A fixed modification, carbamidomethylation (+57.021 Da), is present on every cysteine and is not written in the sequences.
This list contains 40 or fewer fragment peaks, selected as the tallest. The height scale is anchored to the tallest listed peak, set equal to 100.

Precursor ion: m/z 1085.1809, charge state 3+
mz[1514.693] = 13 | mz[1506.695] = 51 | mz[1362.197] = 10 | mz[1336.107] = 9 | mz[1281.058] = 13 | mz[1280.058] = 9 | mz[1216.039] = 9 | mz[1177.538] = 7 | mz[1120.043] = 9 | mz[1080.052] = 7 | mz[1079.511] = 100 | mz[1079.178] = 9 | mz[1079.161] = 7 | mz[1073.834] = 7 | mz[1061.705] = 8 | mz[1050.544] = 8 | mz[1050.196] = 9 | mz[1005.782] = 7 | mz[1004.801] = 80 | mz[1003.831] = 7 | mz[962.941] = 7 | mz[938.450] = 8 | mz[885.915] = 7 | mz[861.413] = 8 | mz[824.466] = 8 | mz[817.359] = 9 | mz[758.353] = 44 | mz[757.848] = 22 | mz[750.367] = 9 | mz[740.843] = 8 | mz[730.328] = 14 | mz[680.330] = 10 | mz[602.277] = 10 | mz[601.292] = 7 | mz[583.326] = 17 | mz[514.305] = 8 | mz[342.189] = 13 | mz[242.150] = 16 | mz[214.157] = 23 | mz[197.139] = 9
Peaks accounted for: 214.157 -> a2 | 242.150 -> b2 | 583.326 -> b5 | 601.292 -> y5 | 602.277 -> y11++ | 730.328 -> y6 | 757.848 -> y14++ | 817.359 -> y7 | 824.466 -> b7 | 861.413 -> b15-H2O++ | 885.915 -> y17-NH3++ | 962.941 -> y18++ | 1004.801 -> y27+++ | 1079.178 -> prec-H2O+++ | 1079.511 -> prec-NH3+++ | 1336.107 -> y24++ | 1506.695 -> y27++ | 1514.693 -> y14
Assignment: QIPLMIQDFQDHSSVPVDGESLSEAMHSR (prob. 90%)
Monoisotopic mass: 3252.5180 Da
Precursor mass error: +0.9 ppm
Share of listed intensity explained: 65%
Bond coverage: 9 of 28
Neutral mass: 3252.521 Da

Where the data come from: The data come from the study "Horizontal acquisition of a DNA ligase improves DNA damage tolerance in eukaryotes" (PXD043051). The material is from Adineta vaga. Conditions of this sample: material: whole animal soluble protein extract. Protein digestion was performed with trypsin. Tandem mass spectra were obtained on timsTOF Pro.